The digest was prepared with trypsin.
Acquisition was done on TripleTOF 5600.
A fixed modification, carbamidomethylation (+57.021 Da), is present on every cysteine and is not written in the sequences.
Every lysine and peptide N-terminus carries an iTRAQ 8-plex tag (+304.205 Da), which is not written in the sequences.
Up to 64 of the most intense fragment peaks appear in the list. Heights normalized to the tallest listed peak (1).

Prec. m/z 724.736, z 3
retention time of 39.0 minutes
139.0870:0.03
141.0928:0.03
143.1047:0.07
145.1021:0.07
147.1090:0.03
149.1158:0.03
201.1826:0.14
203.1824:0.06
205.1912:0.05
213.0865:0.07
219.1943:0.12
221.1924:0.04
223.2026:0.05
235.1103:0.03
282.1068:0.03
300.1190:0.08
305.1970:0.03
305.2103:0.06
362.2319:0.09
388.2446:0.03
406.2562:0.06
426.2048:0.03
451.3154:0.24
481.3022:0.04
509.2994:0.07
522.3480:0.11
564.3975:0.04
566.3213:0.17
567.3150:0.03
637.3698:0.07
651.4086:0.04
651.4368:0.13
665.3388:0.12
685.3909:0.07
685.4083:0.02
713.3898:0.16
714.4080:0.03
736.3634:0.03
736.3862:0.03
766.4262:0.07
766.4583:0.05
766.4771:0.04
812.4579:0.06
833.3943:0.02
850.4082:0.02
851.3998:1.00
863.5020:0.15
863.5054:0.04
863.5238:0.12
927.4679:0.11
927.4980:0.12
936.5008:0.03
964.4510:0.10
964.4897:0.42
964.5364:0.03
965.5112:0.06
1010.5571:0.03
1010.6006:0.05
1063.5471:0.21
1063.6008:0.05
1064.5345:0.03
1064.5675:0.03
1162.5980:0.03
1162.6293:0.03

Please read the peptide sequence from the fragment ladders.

Charge 3+ and m/z 724.736 put the neutral mass of the precursor at 2171.186 Da.

y-ion ladder, read starting at the C-terminus, from H2O plus a proton (19.018):
y1 451.3154: +432.2976 = K(+304.21)
y2 564.3975: +113.0821 = L/I
y3 651.4368: +87.0393 = S
y4 766.4583: +115.0215 = D
y5 863.5054: +97.0471 = P
Taking the last y ion from MH+ leaves 1308.69 = an open gap

b series, read from the N-terminus, beginning at a proton (1.007):
b1 406.2562: +405.2489 = T with the terminal +304.21
b? 665.3388: +259.0826 = a gap that could be C(+57.02) + V, or M + Q
b? 736.3862: +71.0474 = A
b? 851.3998: +115.0136 = D
b? 964.4897: +113.0899 = L/I
b? 1063.5471: +99.0574 = V
b? 1162.6293: +99.0822 = V

Between the cleavages of b 1162.6293 and y 863.5054, by the precursor mass: 147.07 = F

Together the steps give T[259.0826 Da]ADLVVFPDSLK, with each open stretch written as its mass. L stands for leucine or isoleucine, which have the same mass.

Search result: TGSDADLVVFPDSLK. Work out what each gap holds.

GSD accounts for the 259.0826 gap (calc. 259.080).
Whole peptide: calculated 2171.194 Da, measured 2171.186.

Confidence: 0.99
Assignments: 213.0865 [int. PD], 282.1068 [int. PDS-H2O], 300.1190 [int. PDS], 305.2103 [intact tag], 406.2562 [b1], 451.3154 [y1], 564.3975 [y2], 651.4368 [y3], 665.3388 [b4], 736.3862 [b5], 766.4583 [y4], 833.3943 [b6-H2O], 851.3998 [b6], 863.5054 [y5], 964.4897 [b7], 1010.6006 [y6], 1063.5471 [b8], 1162.6293 [b9]